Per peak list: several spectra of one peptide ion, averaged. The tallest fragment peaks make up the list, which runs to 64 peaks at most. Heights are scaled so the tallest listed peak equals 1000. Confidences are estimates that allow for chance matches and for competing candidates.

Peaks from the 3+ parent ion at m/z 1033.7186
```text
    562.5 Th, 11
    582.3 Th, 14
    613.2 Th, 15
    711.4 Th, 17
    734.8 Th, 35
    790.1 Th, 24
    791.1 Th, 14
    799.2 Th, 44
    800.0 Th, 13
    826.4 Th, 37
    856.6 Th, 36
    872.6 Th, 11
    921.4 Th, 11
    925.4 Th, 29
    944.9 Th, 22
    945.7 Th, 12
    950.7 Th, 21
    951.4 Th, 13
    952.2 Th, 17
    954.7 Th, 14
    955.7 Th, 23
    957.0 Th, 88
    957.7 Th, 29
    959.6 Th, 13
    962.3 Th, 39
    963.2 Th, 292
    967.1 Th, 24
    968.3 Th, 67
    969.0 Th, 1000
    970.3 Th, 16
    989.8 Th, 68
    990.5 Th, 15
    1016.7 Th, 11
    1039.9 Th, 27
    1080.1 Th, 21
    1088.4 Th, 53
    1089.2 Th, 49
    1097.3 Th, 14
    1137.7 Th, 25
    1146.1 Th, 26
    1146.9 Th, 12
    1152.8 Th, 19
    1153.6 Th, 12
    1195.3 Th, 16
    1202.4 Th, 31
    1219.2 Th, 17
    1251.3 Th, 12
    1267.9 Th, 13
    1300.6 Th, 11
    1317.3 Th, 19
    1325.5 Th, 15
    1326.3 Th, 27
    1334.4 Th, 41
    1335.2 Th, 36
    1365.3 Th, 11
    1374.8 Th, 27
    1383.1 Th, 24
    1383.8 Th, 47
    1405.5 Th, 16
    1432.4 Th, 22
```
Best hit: VHDDDEDVS(+79.97)S(+79.97)EDENETHNSNAVYYK(+28.03)
How sure: 0.55
Alternatives: VHDDDEDVS(+79.97)SEDENETHNS(+79.97)NAVYYK(+28.03) (prob. 0.10); VHDDDEDVS(+79.97)SEDENET(+79.97)HNSNAVYYK(+28.03) (prob. 0.10); VHDDDEDVSS(+79.97)EDENETHNS(+79.97)NAVYYK(+28.03) (prob. 0.05); something else (prob. 0.20)
Annotation for the first candidate: 826.4 b7+, 856.6 y14++, 925.4 b8+, 1137.7 y18++, 1146.1 y19-H3PO4++, 1374.8 y22++, 1383.1 y23-H3PO4++

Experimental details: Taxon: Arabidopsis thaliana. Precursor fragmentation: CID. Fragments were measured at unit resolution, so match them within 0.5 m/z.